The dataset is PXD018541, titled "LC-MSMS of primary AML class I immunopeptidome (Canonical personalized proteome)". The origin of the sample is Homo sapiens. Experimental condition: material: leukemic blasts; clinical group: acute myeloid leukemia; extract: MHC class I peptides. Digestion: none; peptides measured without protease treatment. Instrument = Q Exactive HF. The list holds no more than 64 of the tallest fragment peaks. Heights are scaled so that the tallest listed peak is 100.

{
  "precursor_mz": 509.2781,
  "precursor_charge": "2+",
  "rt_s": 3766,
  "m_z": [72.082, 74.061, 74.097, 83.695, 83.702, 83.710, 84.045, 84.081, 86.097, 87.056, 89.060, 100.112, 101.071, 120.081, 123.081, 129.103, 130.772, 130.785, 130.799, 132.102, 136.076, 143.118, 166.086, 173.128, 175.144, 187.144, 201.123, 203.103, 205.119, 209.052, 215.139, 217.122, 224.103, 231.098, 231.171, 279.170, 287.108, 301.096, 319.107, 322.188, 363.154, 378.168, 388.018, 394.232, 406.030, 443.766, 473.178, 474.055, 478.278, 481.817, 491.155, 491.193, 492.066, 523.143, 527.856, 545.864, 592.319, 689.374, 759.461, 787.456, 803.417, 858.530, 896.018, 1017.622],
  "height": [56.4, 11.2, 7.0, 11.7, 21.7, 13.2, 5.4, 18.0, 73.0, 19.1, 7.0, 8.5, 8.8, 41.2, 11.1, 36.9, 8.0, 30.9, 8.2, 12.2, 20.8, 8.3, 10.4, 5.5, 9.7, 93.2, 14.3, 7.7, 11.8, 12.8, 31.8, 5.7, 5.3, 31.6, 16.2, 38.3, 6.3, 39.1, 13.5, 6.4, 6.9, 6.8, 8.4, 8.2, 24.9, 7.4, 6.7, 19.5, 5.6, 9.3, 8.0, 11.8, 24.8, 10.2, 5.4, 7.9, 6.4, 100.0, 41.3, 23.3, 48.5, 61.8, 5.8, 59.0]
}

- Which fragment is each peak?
  y1 at 166.086, y2 at 322.188, y4 at 478.278, y5 at 592.319, y6 at 689.374, y7 at 803.417, b2 at 215.139, a1 at 74.061, a2 at 187.144, imm. V at 72.082, imm. L/I at 86.097, imm. N at 87.056, imm. F at 120.081

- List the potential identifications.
  1. TLNPNGVRF	confident, 99%

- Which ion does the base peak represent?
  m/z 689.374 represents y6, namely the last 6 residues (PNGVRF), charge 1+.

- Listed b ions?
  b2.

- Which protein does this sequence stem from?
  Acetoacetyl-CoA synthetase (AACS, Q86V21), residues 543 to 551.